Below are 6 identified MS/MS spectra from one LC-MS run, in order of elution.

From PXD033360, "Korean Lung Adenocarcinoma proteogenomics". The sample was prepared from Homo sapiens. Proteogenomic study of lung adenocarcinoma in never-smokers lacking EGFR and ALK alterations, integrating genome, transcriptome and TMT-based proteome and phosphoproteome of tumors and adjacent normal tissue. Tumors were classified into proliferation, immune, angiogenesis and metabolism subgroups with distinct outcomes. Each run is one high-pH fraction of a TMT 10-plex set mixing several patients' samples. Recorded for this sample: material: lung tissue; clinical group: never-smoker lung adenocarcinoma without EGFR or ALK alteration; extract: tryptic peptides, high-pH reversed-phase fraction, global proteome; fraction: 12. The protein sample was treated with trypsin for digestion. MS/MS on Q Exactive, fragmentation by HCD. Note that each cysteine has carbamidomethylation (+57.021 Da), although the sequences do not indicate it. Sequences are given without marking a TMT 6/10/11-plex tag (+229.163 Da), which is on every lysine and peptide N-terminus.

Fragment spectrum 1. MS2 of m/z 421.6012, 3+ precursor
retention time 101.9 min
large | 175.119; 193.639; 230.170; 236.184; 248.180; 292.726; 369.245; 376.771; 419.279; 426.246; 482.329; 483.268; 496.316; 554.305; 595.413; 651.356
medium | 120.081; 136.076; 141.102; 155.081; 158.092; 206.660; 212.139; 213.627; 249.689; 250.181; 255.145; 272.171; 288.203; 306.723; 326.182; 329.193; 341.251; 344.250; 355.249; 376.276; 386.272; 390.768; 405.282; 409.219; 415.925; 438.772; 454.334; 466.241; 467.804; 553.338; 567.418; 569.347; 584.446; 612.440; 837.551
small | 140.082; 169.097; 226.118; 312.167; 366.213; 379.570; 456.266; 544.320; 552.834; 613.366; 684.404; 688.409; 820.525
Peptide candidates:
#1 RLLPAGPGPR [confident, 99%]
Explained peaks:
482.329,b(2)-17
230.170,intact tag
595.413,b(3)-17
483.268,y(5)
651.356,y(7)
193.639,b(1)^2
175.119,y(1)
554.305,y(6)
496.316,b(8)^2
419.279,b(6)^2
426.246,y(4)
255.145,y(2)-17
355.249,b(4)^2
306.723,b(3)^2
158.092,y(1)-17
329.193,y(3)
467.804,b(7)^2
386.272,b(1)
213.627,y(4)^2
837.551,b(6)
390.768,b(5)^2
466.241,y(5)-17
250.181,b(2)^2
326.182,y(7)^2
409.219,y(4)-17
272.171,y(2)
141.102,PA-28 internal
612.440,b(3)
584.446,a(3)
155.081,GP internal
415.925,p-17^3
226.118,PAG internal
312.167,y(3)-17
820.525,b(6)-17
169.097,PA internal

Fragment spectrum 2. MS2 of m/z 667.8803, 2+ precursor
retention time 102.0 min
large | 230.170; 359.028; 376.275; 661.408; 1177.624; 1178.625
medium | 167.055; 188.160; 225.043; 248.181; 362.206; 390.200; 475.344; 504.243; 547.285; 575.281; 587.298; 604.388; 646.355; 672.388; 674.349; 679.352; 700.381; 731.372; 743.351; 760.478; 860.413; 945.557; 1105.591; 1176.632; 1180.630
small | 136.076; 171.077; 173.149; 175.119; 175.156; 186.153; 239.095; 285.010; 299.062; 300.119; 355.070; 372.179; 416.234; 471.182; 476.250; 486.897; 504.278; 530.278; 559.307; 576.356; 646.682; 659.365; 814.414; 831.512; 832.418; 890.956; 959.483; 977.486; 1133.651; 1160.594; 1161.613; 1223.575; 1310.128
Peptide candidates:
#1 CNAVGEVK [confident, 99%]
Explained peaks:
230.170,intact tag
376.275,y(1)
661.408,y(4)
575.281,b(3)
860.413,b(6)
674.349,b(4)
475.344,y(2)
504.243,b(2)
390.200,b(1)
760.478,y(5)
547.285,a(3)
362.206,a(1)
945.557,y(7)
646.355,a(4)
731.372,b(5)
604.388,y(3)
659.365,p-17^2
959.483,b(7)
832.418,a(6)
476.250,a(2)
831.512,y(6)

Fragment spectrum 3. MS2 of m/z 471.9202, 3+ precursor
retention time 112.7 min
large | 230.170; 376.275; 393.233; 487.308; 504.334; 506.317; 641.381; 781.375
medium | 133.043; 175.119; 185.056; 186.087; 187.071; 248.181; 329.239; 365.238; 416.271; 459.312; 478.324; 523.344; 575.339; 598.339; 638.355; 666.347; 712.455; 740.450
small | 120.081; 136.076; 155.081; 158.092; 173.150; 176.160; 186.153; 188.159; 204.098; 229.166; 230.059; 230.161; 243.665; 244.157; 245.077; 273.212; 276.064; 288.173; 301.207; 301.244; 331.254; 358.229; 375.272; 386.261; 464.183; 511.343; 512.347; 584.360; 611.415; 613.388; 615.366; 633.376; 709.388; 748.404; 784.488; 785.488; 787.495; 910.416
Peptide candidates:
#1 YLCDEQK [confident, 99%]
Explained peaks:
393.233,b(1)
230.170,intact tag
376.275,y(1)
487.308,y(2)-17
506.317,b(2)
504.334,y(2)
781.375,b(4)
365.238,a(1)
133.043,imm. C(cam)
666.347,b(3)
478.324,a(2)
638.355,a(3)
615.366,y(3)-18
244.157,y(2)-17^2
245.077,DE internal
633.376,y(3)
276.064,CD internal
136.076,imm. Y
910.416,b(5)
748.404,y(4)

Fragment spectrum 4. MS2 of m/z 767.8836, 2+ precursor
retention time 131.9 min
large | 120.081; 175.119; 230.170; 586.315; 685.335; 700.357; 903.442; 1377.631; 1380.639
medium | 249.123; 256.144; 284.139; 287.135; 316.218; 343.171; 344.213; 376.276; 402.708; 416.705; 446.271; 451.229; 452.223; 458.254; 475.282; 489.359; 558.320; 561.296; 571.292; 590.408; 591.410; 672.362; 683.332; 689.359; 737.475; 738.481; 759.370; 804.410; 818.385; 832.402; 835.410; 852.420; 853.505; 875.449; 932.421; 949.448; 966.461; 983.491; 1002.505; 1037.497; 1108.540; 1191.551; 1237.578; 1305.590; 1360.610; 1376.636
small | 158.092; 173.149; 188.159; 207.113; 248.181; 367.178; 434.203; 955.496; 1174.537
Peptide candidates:
#1 NNQNPWTFER [confident, 99%]
Explained peaks:
230.170,intact tag
120.081,imm. F
700.357,b(4)
175.119,y(1)
586.315,b(3)
835.410,y(6)
344.213,b(1)
759.370,p-17^2
949.448,y(7)
966.461,b(6)-17
458.254,b(2)
1191.551,y(9)
672.362,a(4)
558.320,a(3)
983.491,b(6)
683.332,b(4)-17
451.229,y(3)
818.385,y(6)-17
932.421,y(7)-17
287.135,y(2)-17
316.218,a(1)
434.203,y(3)-17
158.092,y(1)-17
955.496,a(6)

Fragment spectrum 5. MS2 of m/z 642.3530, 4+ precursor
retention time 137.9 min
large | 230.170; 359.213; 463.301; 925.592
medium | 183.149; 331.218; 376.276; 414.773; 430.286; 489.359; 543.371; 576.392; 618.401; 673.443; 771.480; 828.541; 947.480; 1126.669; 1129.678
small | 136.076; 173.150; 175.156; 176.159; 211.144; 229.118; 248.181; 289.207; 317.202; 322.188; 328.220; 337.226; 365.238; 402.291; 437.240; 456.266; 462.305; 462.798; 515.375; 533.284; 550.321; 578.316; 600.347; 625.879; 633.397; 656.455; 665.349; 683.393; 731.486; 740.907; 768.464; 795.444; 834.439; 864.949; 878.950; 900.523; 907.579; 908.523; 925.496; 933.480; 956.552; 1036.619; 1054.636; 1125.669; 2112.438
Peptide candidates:
#1 SLIIDEGEDDLGRGGHPLSK [confident, 99%]
Explained peaks:
230.170,intact tag
376.276,y(1)
543.371,b(3)
771.480,b(5)
430.286,b(2)
576.392,y(3)
673.443,y(4)
947.480,b(16)^2
656.455,b(4)
337.226,y(4)^2
740.907,y(12)^2
317.202,b(1)
683.393,y(11)^2
625.879,y(10)^2
878.950,b(15)^2
402.291,a(2)
515.375,a(3)
328.220,y(4)-18^2
900.523,b(6)
289.207,a(1)
Further peaks fit a co-eluting peptide: EPPLELK [z=2] - b(2) 456.266, y(2) 489.359, y(3) 618.401, y(4) 731.486, b(5) 795.444, y(5) 828.541, b(6) 908.523, y(6) 925.592

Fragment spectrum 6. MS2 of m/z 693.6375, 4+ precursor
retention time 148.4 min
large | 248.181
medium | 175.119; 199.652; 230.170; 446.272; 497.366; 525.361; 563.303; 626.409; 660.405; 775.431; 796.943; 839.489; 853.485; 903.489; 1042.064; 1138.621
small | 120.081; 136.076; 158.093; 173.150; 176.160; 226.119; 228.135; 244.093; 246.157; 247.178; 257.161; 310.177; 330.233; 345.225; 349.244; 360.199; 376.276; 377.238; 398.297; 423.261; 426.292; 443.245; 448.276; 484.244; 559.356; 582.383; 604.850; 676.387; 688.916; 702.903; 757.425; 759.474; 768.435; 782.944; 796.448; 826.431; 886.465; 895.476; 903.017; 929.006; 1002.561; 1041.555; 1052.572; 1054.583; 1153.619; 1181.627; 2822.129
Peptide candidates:
#1 M[Oxidation]IVTPQSNRPVMGIVQDTLTAVR [fairly confident, 90%]
Explained peaks:
230.170,intact tag
775.431,y(7)
525.361,b(3)-64
175.119,y(1)
903.489,y(8)
660.405,y(6)
446.272,y(4)
1042.064,y(19)^2 M+1
626.409,b(4)-64
559.356,y(5)
886.465,y(8)-17
1041.555,y(19)^2
345.225,y(3)
158.093,y(1)-17
257.161,y(2)-17
757.425,y(7)-18
929.006,y(17)^2
443.245,y(8)-18^2
426.292,b(2)-64